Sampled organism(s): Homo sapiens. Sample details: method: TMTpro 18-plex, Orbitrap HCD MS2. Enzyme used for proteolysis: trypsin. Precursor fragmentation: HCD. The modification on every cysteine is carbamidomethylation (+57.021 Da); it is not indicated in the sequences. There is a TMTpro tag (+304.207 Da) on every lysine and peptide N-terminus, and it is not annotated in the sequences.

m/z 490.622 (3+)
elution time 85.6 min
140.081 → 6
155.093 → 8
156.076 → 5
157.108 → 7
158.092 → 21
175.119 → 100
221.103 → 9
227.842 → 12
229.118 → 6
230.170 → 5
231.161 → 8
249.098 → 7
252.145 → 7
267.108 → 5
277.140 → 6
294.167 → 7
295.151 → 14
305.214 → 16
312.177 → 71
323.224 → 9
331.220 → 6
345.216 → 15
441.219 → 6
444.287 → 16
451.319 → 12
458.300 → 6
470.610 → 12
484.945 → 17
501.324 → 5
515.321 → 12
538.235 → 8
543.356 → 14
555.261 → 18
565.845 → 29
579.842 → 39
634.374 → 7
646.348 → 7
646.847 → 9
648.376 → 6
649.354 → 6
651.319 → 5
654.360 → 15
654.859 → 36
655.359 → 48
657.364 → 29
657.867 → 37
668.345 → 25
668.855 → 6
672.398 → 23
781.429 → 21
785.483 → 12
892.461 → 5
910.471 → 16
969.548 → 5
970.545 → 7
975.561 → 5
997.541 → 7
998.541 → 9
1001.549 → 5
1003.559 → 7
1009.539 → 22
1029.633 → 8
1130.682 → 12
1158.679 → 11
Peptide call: RVEILNEHR (prob. 99%)
Formula: C57[13C]7H109N19[15N]2O18
Theoretical neutral mass: 1468.8435 Da
Matched intensity: 59%
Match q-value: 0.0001
Precursor neutral mass: 1468.844 Da
Order not fixed by the main ion series: none
Peak annotations:
m/z 175.119: y1
m/z 312.177: y2
m/z 441.219: y3
m/z 555.261: y4
m/z 668.345: y5
m/z 781.429: y6
m/z 910.471: y7
m/z 1009.539: y8
m/z 231.161: b1++
m/z 345.216: b3++
m/z 458.300: b5++
m/z 1029.633: b6
m/z 515.321: b6++
m/z 1158.679: b7
m/z 579.842: b7++
m/z 648.376: b8++
m/z 157.108: y1-H2O
m/z 158.092: y1-NH3
m/z 294.167: y2-H2O
m/z 295.151: y2-NH3
m/z 538.235: y4-NH3
m/z 651.319: y5-NH3
m/z 892.461: y7-H2O
m/z 543.356: b2-NH3
m/z 672.398: b3-NH3
m/z 785.483: b4-NH3
m/z 1130.682: a7
m/z 484.945: precursor-NH3+++
m/z 229.118: VE internal
m/z 249.098: EH-H2O internal
m/z 267.108: EH internal
m/z 305.214: intact tag